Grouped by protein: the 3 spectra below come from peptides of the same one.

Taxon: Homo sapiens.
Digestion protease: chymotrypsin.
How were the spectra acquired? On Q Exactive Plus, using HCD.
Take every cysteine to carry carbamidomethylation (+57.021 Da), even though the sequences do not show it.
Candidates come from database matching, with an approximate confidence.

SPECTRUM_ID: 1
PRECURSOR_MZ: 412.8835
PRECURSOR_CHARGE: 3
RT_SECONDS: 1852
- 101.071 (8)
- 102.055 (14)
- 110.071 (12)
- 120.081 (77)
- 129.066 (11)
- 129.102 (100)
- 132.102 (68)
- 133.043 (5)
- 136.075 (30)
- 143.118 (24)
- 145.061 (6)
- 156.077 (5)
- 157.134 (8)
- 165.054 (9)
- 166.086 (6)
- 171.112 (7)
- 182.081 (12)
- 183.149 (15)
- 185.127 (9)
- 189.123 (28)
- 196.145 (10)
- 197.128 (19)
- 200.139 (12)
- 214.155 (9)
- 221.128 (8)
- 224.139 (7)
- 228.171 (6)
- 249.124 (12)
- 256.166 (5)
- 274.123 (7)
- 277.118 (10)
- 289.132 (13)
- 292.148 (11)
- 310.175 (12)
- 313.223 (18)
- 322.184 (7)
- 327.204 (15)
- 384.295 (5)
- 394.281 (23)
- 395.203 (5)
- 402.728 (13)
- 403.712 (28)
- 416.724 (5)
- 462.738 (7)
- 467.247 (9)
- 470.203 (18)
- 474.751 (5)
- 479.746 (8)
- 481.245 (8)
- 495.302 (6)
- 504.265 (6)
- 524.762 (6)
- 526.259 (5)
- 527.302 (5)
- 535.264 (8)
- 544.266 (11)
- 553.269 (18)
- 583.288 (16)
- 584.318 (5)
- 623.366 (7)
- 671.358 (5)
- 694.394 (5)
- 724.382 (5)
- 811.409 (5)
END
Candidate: AGGRGKGTFESGL
Reliability: 0.99
Assigned peaks: 101.071 -> a2, 102.055 -> imm E, 120.081 -> imm F, 129.066 -> b2, 132.102 -> y1, 171.112 -> y2-H2O, 189.123 -> y2, 416.724 -> b9²⁺, 481.245 -> b10²⁺, 524.762 -> b11²⁺, 527.302 -> b6, 544.266 -> b12-H2O²⁺, 553.269 -> b12²⁺, 584.318 -> b7

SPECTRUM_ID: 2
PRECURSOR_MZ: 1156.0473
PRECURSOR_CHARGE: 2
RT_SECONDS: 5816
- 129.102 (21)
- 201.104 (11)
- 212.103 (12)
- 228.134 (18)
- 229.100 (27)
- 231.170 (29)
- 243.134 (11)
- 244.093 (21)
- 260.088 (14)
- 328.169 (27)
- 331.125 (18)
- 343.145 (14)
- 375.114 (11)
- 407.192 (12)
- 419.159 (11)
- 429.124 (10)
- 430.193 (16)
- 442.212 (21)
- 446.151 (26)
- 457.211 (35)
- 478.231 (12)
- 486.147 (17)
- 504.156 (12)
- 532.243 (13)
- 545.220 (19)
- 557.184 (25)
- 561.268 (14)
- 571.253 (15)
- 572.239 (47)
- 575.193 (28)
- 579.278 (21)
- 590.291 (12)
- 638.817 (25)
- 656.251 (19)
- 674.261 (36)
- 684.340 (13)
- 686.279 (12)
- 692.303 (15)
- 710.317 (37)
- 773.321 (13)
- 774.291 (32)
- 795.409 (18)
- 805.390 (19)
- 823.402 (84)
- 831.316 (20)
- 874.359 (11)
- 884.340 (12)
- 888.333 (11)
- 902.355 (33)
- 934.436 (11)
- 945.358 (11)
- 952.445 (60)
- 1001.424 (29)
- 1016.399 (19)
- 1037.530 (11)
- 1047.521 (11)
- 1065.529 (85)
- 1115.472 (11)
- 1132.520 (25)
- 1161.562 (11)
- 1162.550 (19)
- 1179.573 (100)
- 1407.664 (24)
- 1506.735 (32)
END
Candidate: KYDATMIEINPMVEDSDGAVL
Reliability: 0.99
Assigned peaks: 201.104 -> PM-CO internal, 212.103 -> NP internal, 228.134 -> IN internal, 229.100 -> PM internal, 231.170 -> y2, 243.134 -> IE internal, 244.093 -> DGA internal, 260.088 -> SDG internal, 328.169 -> PMV internal, 331.125 -> SDGA internal, 343.145 -> NPM internal, 375.114 -> DSDG internal, 407.192 -> b3, 419.159 -> DATM internal, 442.212 -> NPMV internal, 457.211 -> PMVE internal, 478.231 -> b4, 561.268 -> b5-H2O, 572.239 -> PMVED internal, 579.278 -> b5, 590.291 -> b10²⁺, 638.817 -> b11²⁺, 692.303 -> b6-H2O, 710.317 -> b6, 795.409 -> a7, 805.390 -> b7-H2O, 823.402 -> b7, 934.436 -> b8-H2O, 952.445 -> b8, 1037.530 -> a9, 1047.521 -> b9-H2O, 1065.529 -> b9, 1132.520 -> y11, 1161.562 -> b10-H2O, 1162.550 -> b10-NH3, 1179.573 -> b10, 1407.664 -> b12, 1506.735 -> b13

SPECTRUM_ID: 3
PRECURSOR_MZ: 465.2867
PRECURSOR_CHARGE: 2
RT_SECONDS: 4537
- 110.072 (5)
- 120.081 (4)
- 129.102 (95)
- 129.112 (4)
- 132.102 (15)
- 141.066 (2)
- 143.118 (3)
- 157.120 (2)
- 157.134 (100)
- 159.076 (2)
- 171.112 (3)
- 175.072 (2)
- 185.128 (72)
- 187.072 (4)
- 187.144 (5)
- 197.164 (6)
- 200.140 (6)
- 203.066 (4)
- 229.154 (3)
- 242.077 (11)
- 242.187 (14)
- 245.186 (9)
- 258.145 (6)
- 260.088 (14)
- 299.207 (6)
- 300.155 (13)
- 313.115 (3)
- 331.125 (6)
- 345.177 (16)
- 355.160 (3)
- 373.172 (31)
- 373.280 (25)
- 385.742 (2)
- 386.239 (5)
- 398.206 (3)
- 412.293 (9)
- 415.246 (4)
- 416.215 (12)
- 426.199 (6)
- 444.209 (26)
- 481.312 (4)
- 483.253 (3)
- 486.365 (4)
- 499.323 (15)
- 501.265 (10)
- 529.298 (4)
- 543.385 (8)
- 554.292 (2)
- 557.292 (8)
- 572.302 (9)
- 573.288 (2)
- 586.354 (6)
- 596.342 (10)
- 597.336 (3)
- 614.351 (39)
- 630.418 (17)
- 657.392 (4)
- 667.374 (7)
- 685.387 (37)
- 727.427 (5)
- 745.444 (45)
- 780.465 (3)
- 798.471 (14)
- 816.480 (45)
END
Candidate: IADSGLKIL
Reliability: 0.99
Assigned peaks: 132.102 -> y1, 143.118 -> GL-CO internal, 157.134 -> a2, 159.076 -> AD-CO internal, 171.112 -> GL internal, 175.072 -> DS-CO internal, 185.128 -> b2, 187.072 -> AD internal, 203.066 -> DS internal, 242.077 -> DSG-H2O internal, 242.187 -> LK internal, 245.186 -> y2, 258.145 -> SGL internal, 260.088 -> DSG internal, 299.207 -> GLK internal, 300.155 -> b3, 331.125 -> ADSG internal, 373.172 -> DSGL internal, 373.280 -> y3, 386.239 -> SGLK internal, 412.293 -> GLKI internal, 416.215 -> a5, 426.199 -> b5-H2O, 444.209 -> b5, 486.365 -> y4, 529.298 -> a6, 543.385 -> y5, 557.292 -> b6, 630.418 -> y6, 657.392 -> a7, 667.374 -> b7-H2O, 685.387 -> b7, 727.427 -> y7-H2O, 745.444 -> y7, 780.465 -> b8-H2O, 798.471 -> b8, 816.480 -> y8

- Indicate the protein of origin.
  Succinate--CoA ligase [ADP-forming] subunit beta, mitochondrial (SUCLA2, Q9P2R7).

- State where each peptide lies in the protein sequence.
  AGGRGKGTFESGL (103-115), KYDATMIEINPMVEDSDGAVL (249-269), IADSGLKIL (420-428).

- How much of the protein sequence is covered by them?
  43/463 residues (9%).